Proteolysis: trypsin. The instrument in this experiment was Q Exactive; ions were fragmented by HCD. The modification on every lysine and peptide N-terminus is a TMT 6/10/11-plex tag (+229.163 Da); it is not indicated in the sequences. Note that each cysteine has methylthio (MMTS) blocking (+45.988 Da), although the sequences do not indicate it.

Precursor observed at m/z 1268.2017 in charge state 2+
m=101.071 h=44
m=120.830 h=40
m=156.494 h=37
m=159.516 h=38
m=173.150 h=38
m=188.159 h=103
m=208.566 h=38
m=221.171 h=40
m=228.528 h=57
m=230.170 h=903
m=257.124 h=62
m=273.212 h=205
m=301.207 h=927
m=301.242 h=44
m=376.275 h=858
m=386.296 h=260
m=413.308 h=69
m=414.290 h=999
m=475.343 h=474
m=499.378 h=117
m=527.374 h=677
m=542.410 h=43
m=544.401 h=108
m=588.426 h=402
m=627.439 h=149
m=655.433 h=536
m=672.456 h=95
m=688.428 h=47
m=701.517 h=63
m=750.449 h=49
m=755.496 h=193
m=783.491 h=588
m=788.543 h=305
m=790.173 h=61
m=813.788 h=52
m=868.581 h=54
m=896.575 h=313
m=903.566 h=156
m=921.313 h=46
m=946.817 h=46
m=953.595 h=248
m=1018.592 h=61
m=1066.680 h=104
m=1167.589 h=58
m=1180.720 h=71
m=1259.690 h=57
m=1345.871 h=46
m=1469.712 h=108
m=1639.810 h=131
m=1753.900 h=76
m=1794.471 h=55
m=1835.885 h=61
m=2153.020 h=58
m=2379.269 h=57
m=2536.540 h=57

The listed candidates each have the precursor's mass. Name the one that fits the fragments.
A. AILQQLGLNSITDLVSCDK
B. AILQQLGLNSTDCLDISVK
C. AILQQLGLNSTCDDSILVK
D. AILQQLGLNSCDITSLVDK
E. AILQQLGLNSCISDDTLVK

C (AILQQLGLNSTCDDSILVK). b and y ions with a match: 12 for A, 15 for B, 19 for C, 12 for D and 14 for E.

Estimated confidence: 99%
Marked peaks: 101.071 imm Q; 230.170 intact tag; 257.124 int(QQ); 273.212 a1; 301.207 b1; 376.275 y1; 386.296 a2; 414.290 b2; 475.343 y2; 499.378 a3; 527.374 b3; 588.426 y3; 627.439 a4; 655.433 b4; 701.517 y4; 755.496 a5; 783.491 b5; 788.543 y5; 868.581 a6; 896.575 b6; 903.566 y6; 953.595 b7; 1018.592 y7; 1066.680 b8; 1167.589 y8; 1180.720 b9; 1259.690 precursor-17^2; 1469.712 y11; 1639.810 y13